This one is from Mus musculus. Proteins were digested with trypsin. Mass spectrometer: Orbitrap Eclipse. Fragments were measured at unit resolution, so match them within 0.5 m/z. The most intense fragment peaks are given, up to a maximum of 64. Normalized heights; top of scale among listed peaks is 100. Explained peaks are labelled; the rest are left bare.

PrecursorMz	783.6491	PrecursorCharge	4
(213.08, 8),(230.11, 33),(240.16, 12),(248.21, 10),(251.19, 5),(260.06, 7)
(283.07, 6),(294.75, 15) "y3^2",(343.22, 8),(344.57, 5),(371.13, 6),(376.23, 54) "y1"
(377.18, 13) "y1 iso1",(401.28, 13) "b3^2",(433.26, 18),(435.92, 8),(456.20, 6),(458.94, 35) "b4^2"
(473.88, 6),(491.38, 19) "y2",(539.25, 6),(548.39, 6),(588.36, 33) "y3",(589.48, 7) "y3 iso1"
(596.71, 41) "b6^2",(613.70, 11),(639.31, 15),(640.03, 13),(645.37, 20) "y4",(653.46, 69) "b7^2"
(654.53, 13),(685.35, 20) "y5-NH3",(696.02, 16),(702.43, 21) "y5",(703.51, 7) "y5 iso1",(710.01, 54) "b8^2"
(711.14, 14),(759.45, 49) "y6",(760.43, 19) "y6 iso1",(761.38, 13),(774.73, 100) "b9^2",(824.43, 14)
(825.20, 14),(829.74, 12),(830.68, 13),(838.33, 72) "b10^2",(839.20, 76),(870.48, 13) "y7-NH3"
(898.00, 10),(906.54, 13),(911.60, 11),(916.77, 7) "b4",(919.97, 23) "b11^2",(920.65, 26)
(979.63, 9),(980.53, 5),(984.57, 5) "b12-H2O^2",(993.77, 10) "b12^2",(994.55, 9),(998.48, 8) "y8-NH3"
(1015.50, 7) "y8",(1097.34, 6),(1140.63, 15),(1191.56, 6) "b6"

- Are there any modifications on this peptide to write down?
  Yes, modified as follows: a TMT 6/10/11-plex tag on the N-terminus, a TMT 6/10/11-plex tag on K2, carbamidomethylation on C5 and a TMT 6/10/11-plex tag on K21.

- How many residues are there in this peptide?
  It contains 21 residues.

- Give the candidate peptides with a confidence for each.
  [TMT6plex]-TK[TMT6plex]IDC[Carbamidomethyl]DNLEQYFMQQGGGPDK[TMT6plex] - 99%